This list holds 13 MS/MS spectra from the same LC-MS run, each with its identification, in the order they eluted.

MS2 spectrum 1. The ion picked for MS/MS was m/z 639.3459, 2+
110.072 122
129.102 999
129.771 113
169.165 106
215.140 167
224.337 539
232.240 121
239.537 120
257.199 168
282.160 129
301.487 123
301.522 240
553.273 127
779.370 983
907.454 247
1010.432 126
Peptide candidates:
* EIKKPEYNTR	fairly high
Annotated peaks: 215.140 (a2), 553.273 (y4), 779.370 (y6), 907.454 (y7)

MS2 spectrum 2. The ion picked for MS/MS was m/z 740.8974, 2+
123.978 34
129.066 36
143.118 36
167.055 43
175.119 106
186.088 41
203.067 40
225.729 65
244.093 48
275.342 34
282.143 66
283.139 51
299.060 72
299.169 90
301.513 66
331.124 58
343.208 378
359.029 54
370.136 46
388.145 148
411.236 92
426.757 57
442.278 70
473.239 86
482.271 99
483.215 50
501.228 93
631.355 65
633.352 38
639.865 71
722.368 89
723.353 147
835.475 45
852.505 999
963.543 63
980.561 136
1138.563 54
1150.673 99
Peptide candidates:
* SDQGLQPGQKVPAR	high
Annotated peaks: 175.119 (y1), 186.088 (QG internal), 203.067 (b2), 244.093 (DQ internal), 283.139 (QPG internal), 299.169 (QGL internal), 331.124 (b3), 343.208 (y3), 370.136 (b4-H2O), 388.145 (b4), 411.236 (PGQK internal), 426.757 (y8(2+)), 442.278 (y4), 482.271 (y9-NH3(2+)), 483.215 (b5-H2O), 501.228 (b5), 631.355 (y12-NH3(2+)), 639.865 (y12(2+)), 835.475 (y8-NH3), 852.505 (y8), 963.543 (y9-NH3), 980.561 (y9), 1138.563 (b11), 1150.673 (y11)

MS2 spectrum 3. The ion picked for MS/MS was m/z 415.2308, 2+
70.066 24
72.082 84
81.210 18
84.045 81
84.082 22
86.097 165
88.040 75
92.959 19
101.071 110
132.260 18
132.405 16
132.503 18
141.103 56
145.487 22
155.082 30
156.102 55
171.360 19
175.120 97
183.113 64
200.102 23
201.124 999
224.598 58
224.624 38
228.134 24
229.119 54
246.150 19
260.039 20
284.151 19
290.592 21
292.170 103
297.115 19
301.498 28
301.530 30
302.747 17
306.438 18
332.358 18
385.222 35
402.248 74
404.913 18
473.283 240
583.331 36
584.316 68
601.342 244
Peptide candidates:
* DIQANIR	fairly high
Annotated peaks: 84.045 (immonium Q-NH3), 86.097 (immonium L/I), 88.040 (a1), 101.071 (immonium Q), 175.120 (y1), 200.102 (QA internal), 201.124 (a2), 228.134 (NI internal), 229.119 (b2), 385.222 (y3-NH3), 402.248 (y3), 473.283 (y4), 584.316 (y5-NH3), 601.342 (y5)

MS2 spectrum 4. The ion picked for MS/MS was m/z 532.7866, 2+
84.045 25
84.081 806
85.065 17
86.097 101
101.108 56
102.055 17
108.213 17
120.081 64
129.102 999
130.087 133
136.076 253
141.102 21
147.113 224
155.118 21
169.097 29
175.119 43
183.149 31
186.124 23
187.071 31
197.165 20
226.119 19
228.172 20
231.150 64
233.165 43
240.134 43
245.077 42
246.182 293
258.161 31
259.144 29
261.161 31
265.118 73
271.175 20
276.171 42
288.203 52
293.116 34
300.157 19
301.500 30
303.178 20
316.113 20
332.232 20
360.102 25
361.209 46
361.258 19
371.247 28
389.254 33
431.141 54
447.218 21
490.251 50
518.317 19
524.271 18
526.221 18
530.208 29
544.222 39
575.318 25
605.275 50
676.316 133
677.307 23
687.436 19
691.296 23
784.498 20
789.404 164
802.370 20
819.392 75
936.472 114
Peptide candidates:
* KFIADEDVK	high
Annotated peaks: 84.045 (immonium E-H2O), 84.081 (immonium K-NH3), 86.097 (immonium L/I), 101.108 (a1), 102.055 (immonium E), 120.081 (immonium F), 129.102 (y1-H2O), 130.087 (y1-NH3), 147.113 (y1), 228.172 (y2-H2O), 246.182 (y2), 258.161 (b2-H2O), 259.144 (b2-NH3), 276.171 (b2), 300.157 (IAD internal), 316.113 (ADE internal), 360.102 (DED internal), 361.209 (y3), 361.258 (a3), 371.247 (b3-H2O), 389.254 (b3), 431.141 (ADED internal), 490.251 (y4), 524.271 (precursor-NH3(2+)), 575.318 (b5), 605.275 (y5), 676.316 (y6), 789.404 (y7), 802.370 (b7-NH3), 819.392 (b7), 936.472 (y8)

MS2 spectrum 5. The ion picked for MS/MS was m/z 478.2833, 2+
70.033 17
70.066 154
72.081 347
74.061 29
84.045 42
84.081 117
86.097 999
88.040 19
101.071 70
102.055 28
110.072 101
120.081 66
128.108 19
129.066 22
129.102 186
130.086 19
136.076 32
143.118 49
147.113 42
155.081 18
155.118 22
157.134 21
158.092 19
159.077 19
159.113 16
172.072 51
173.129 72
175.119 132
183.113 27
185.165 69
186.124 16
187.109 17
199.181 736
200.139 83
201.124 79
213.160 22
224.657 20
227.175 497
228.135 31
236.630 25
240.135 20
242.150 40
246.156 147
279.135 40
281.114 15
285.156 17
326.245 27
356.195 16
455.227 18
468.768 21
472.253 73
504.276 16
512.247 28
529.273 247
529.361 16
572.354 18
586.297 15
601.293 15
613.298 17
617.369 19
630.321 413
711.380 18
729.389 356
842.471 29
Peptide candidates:
* LLVTGPEAR	high
Annotated peaks: 70.066 (immonium P), 72.081 (immonium V), 74.061 (immonium T), 84.045 (immonium E-H2O), 86.097 (immonium L/I), 102.055 (immonium E), 155.081 (GP internal), 158.092 (y1-NH3), 159.077 (TG internal), 173.129 (VT-CO internal), 175.119 (y1), 183.113 (VT-H2O internal), 185.165 (LV-CO internal), 199.181 (a2), 201.124 (VT internal), 213.160 (LV internal), 227.175 (b2), 236.630 (y4(2+)), 246.156 (y2), 326.245 (b3), 356.195 (y7-H2O(2+)), 455.227 (y4-NH3), 472.253 (y4), 512.247 (y5-NH3), 529.273 (y5), 613.298 (y6-NH3), 630.321 (y6), 711.380 (y7-H2O), 729.389 (y7), 842.471 (y8)

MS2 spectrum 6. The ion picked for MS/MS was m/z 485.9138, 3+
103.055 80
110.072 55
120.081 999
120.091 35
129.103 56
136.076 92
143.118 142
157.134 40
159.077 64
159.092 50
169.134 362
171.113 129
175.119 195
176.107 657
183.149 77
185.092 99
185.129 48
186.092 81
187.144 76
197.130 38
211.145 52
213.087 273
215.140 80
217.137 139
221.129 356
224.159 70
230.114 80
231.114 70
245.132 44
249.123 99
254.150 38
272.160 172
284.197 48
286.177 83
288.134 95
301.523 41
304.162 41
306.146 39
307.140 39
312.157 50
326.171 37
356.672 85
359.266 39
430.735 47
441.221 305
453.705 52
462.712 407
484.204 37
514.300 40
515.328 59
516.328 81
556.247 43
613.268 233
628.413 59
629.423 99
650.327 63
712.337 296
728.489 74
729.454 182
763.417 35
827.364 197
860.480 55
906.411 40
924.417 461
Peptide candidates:
* FTGLLPDVGDHER	high
Annotated peaks: 110.072 (immonium H), 120.081 (immonium F), 143.118 (GL-CO internal), 159.077 (TG internal), 171.113 (GL internal), 175.119 (y1), 183.149 (LP-CO internal), 185.092 (PD-CO internal), 211.145 (LP internal), 213.087 (PD internal), 221.129 (a2), 231.114 (b2-H2O), 249.123 (b2), 254.150 (TGL-H2O internal), 272.160 (TGL internal), 284.197 (GLL internal), 288.134 (b3-H2O), 304.162 (y2), 306.146 (b3), 307.140 (y5(2+)), 312.157 (PDV internal), 326.171 (LPD internal), 356.672 (y6(2+)), 441.221 (y3), 453.705 (y8-H2O(2+)), 462.712 (y8(2+)), 484.204 (PDVGD internal), 514.300 (b5-H2O), 556.247 (y4), 613.268 (y5), 712.337 (y6), 827.364 (y7), 906.411 (y8-H2O), 924.417 (y8)

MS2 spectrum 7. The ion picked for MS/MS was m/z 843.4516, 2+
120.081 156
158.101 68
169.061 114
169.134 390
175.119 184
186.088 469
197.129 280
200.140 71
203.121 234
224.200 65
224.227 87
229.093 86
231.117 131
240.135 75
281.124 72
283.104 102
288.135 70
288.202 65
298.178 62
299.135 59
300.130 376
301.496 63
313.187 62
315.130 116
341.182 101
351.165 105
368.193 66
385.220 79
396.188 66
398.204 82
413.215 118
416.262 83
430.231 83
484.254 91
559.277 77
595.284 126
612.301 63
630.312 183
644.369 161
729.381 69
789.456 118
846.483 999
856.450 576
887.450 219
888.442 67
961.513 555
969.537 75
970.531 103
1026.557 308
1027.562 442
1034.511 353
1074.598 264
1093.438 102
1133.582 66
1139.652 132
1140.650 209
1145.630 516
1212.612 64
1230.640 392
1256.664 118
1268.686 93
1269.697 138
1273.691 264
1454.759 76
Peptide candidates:
* ANNLQAIDGPYLQIR	high
Annotated peaks: 169.061 (b2-NH3), 175.119 (y1), 186.088 (b2), 229.093 (NN internal), 283.104 (b3-NH3), 288.202 (y2), 300.130 (b3), 313.187 (LQA internal), 385.220 (a4), 396.188 (b4-NH3), 413.215 (b4), 416.262 (y3), 595.284 (b6-NH3), 789.456 (y6), 846.483 (y7), 961.513 (y8), 1074.598 (y9), 1145.630 (y10), 1256.664 (y11-NH3), 1273.691 (y11)

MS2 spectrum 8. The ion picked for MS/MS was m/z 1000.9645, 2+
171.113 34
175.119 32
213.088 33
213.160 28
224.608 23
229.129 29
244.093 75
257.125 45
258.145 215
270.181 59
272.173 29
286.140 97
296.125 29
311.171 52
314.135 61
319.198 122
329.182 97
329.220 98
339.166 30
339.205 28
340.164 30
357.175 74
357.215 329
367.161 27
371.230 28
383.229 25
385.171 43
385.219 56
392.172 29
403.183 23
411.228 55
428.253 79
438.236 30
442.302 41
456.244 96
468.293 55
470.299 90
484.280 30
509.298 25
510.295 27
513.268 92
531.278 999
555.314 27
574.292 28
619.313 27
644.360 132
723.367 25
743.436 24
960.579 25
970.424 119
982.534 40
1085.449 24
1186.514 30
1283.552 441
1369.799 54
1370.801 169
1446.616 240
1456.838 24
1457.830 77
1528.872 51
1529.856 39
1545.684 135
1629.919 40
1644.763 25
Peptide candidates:
* ADGLVVYPTDSC[Carbamidomethyl]FALGC[Carbamidomethyl]R	high
Annotated peaks: 175.119 (y1), 244.093 (b3), 270.181 (GLV internal), 286.140 (DGL internal), 296.125 (PTD-H2O internal), 314.135 (PTD internal), 329.182 (a4), 339.166 (b4-H2O), 357.175 (b4), 392.172 (y3), 428.253 (a5), 438.236 (b5-H2O), 456.244 (b5), 555.314 (b6), 723.367 (y6), 970.424 (y8), 1085.449 (y9), 1283.552 (y11), 1446.616 (y12), 1545.684 (y13), 1644.763 (y14)

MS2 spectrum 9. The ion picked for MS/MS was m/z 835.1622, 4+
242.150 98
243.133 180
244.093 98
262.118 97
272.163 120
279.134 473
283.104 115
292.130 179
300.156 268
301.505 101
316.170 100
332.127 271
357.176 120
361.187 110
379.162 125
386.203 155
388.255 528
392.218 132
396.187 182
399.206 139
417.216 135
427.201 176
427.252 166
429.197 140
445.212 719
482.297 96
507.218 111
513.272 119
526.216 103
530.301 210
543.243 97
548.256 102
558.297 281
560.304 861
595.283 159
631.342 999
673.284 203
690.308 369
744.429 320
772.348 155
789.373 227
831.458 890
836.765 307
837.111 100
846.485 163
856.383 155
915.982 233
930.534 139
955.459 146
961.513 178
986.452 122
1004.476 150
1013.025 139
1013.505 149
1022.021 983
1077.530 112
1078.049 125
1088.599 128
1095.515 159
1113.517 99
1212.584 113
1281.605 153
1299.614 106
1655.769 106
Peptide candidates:
* DALENFVQSYQPDAASREEVGTVSLAGDGIAK	fairly high
Annotated peaks: 242.150 (LAG internal), 243.133 (LE internal), 244.093 (EN internal), 262.118 (NF internal), 272.163 (a3), 292.130 (YQ internal), 300.156 (b3), 316.170 (y7(2+)), 357.176 (LEN internal), 361.187 (NFV internal), 379.162 (QSY internal), 388.255 (y4), 429.197 (b4), 507.218 (QSYQ internal), 526.216 (b5-NH3), 543.243 (b5), 560.304 (y6), 631.342 (y7), 673.284 (b6-NH3), 690.308 (b6), 744.429 (y8), 772.348 (b7-NH3), 789.373 (b7), 831.458 (y9), 915.982 (y19(2+)), 930.534 (y10), 986.452 (b9-H2O), 1004.476 (b9), 1013.025 (y21-H2O(2+)), 1013.505 (y29(3+)), 1022.021 (y21(2+)), 1077.530 (y22-NH3(2+)), 1088.599 (y12)

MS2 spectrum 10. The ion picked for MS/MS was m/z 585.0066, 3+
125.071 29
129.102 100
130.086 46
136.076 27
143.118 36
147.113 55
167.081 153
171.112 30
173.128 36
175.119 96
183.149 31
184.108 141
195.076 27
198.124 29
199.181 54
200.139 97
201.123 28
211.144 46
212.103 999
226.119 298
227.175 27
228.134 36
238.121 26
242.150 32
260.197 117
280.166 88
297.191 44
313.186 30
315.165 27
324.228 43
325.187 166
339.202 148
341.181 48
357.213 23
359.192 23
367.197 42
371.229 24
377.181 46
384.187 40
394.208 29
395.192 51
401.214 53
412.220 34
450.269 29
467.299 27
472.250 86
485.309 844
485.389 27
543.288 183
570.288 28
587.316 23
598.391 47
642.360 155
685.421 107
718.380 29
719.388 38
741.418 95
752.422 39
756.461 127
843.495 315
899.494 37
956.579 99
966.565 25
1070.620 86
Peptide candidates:
* LLQAPGTAFLVVAAPER	fairly high
Annotated peaks: 175.119 (y1), 199.181 (a2), 227.175 (b2), 384.187 (y3-NH3), 401.214 (y3), 472.250 (y4), 543.288 (y5), 642.360 (y6), 741.418 (y7), 752.422 (b8), 899.494 (b9)

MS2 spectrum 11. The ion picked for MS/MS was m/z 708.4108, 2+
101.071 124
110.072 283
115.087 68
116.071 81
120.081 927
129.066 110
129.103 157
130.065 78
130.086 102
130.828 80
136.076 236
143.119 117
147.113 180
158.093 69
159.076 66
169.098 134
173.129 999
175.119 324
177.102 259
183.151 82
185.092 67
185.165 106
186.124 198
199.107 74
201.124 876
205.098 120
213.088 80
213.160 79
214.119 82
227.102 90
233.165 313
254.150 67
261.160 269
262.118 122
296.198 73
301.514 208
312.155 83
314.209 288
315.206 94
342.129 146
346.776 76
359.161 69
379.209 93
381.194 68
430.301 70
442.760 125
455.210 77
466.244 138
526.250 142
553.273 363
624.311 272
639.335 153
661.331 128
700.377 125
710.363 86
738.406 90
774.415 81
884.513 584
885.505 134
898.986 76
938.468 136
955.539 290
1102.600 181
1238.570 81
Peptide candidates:
* TVLFAPEDLALVK	high
Annotated peaks: 120.081 (immonium F), 129.103 (y1-H2O), 130.086 (y1-NH3), 147.113 (y1), 169.098 (AP internal), 173.129 (a2), 185.165 (VL-CO internal), 199.107 (PE-CO internal), 201.124 (b2), 213.160 (VL internal), 227.102 (PE internal), 233.165 (LF-CO internal), 261.160 (LF internal), 296.198 (b3-H2O), 314.209 (b3), 342.129 (PED internal), 430.301 (y4), 442.760 (y8(2+)), 526.250 (PEDLA internal), 639.335 (PEDLAL internal), 884.513 (y8), 955.539 (y9), 1102.600 (y10)

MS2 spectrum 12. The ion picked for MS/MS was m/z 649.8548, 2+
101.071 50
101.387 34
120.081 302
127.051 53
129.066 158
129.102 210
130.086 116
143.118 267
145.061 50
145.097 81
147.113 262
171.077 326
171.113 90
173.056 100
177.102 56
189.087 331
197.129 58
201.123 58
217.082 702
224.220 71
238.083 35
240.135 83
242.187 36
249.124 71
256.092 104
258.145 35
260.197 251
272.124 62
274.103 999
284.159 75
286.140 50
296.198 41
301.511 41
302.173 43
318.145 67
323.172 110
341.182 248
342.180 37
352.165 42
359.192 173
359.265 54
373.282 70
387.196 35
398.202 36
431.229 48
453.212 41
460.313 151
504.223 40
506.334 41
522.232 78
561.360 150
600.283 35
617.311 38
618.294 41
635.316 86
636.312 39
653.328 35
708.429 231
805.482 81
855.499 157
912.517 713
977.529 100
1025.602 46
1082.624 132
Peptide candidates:
* TDGLGFFTSILK	high
Annotated peaks: 120.081 (immonium F), 129.102 (y1-H2O), 130.086 (y1-NH3), 143.118 (GL-CO internal), 145.061 (DG-CO internal), 147.113 (y1), 171.113 (GL internal), 173.056 (DG internal), 189.087 (a2), 201.123 (SI internal), 217.082 (b2), 242.187 (y2-H2O), 249.124 (FT internal), 256.092 (b3-H2O), 260.197 (y2), 274.103 (b3), 284.159 (TSI-H2O internal), 286.140 (DGL internal), 302.173 (TSI internal), 352.165 (GFF internal), 373.282 (y3), 453.212 (GFFT internal), 460.313 (y4), 561.360 (y5), 708.429 (y6), 855.499 (y7), 912.517 (y8), 1025.602 (y9), 1082.624 (y10)

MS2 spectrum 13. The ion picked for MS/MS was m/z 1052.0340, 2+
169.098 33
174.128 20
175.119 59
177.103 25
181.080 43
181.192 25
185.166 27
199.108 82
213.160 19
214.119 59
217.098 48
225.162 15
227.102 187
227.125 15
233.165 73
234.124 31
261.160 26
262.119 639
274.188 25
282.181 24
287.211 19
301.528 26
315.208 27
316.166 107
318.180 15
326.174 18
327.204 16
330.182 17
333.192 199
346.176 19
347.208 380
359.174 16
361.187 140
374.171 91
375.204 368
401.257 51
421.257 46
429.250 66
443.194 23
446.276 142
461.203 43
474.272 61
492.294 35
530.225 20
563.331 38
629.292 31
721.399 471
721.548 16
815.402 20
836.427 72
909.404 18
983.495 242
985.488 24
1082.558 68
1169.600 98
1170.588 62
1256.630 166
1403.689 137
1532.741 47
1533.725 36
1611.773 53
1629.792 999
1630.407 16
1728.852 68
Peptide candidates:
* GGFIVPEFSSVFDGTAAFVR	high
Annotated peaks: 175.119 (y1), 185.166 (IV-CO internal), 199.108 (PE-CO internal), 213.160 (IV internal), 227.102 (PE internal), 233.165 (FI-CO internal), 234.124 (a3), 261.160 (FI internal), 262.119 (b3), 274.188 (y2), 318.180 (GFI internal), 326.174 (VPE internal), 347.208 (a4), 374.171 (PEF internal), 375.204 (b4), 421.257 (y3), 446.276 (a5), 461.203 (PEFS internal), 474.272 (b5), 492.294 (y4), 563.331 (y5), 721.399 (y7), 815.402 (y15(2+)), 836.427 (y8), 983.495 (y9), 1082.558 (y10), 1169.600 (y11), 1256.630 (y12), 1403.689 (y13), 1532.741 (y14), 1611.773 (b16), 1629.792 (y15), 1728.852 (y16)

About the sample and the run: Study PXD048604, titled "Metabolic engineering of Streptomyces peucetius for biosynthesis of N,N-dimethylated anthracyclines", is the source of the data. The specimen is from Streptomyces peucetius subsp. caesius. Digestion protease: trypsin. These are HCD spectra acquired on Q Exactive HF.